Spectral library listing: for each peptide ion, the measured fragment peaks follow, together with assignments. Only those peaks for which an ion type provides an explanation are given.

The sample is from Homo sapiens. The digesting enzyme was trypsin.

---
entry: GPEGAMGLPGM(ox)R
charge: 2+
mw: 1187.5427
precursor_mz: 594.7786
Mz: [127.087, 129.066, 155.082, 175.119, 187.072, 199.108, 227.103, 256.128, 266.114, 284.125, 341.147, 355.160, 384.189, 394.172, 412.184, 459.203, 476.228, 589.311, 646.334, 777.374, 848.414, 905.433, 1016.460, 1034.474, 1131.533]
h: [522, 40, 419, 168, 58, 49, 86, 96, 51, 200, 47, 41, 83, 52, 85, 168, 427, 106, 697, 839, 341, 1000, 137, 472, 109]
ann: ["a2", "internal GA", "b2", "y1", "internal EG", "internal PE-CO", "internal PE", "a3", "b3-H2O", "b3", "b4", "internal PEGA", "a5", "b5-H2O", "b5", "y4-NH3", "y4", "y5", "y6", "y7", "y8", "y9", "y10-H2O", "y10", "y11"]
Confidence: very high

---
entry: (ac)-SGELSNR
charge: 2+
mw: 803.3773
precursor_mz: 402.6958
Mz: [130.050, 158.092, 159.077, 169.061, 175.119, 187.072, 272.137, 288.118, 289.161, 298.102, 316.115, 359.166, 376.193, 393.693, 471.267, 472.253, 489.278, 600.307, 618.321, 657.329, 675.339]
h: [131, 77, 318, 216, 679, 478, 115, 39, 62, 52, 87, 84, 704, 41, 38, 70, 1000, 77, 196, 40, 305]
ann: ["b1", "y1-NH3", "a2", "b2-H2O", "y1", "b2", "y2-NH3", "a3", "y2", "b3-H2O", "b3", "y3-NH3", "y3", "p-H2O²⁺", "y4-H2O", "y4-NH3", "y4", "y5-H2O", "y5", "y6-H2O", "y6"]
Confidence: very high